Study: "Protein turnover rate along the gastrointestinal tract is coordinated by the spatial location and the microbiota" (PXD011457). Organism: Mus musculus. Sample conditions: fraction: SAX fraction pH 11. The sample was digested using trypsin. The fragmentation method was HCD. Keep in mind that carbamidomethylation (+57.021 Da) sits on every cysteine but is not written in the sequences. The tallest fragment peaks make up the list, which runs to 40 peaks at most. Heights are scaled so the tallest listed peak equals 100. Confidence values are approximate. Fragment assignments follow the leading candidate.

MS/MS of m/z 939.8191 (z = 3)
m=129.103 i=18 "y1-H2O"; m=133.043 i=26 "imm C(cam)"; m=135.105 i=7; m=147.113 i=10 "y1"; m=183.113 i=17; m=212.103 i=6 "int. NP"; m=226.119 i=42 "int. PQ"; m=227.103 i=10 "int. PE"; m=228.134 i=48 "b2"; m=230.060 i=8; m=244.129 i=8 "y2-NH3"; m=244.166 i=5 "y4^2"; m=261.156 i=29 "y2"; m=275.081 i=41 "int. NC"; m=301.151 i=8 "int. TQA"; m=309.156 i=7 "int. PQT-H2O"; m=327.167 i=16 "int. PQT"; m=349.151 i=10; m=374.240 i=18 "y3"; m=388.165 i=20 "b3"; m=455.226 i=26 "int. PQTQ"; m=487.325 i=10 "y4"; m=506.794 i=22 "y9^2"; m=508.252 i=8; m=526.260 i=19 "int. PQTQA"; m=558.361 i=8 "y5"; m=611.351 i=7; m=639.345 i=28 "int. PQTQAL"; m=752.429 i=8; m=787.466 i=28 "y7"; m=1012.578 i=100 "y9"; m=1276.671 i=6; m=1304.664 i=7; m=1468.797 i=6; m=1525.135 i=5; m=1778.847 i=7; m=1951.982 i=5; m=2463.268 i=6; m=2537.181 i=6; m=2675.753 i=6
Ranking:
#1 LNCNPELFRCTLTSVPQTQALLNK	0.90
Formula: C121H201N35O38S2
Calculated mass: 2816.4313 Da
Precursor error: +1.5 ppm
Share of listed intensity explained: 82%
Cleavages seen: 9 of 23
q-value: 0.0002
From protein: Protein transport protein Sec24A (Sec24a, Q3U2P1)
Location: 376-399
Neutral mass: 2816.435 Da
Order taken from the database: L1-N2, N4-V15, P16-Q17, T18-Q19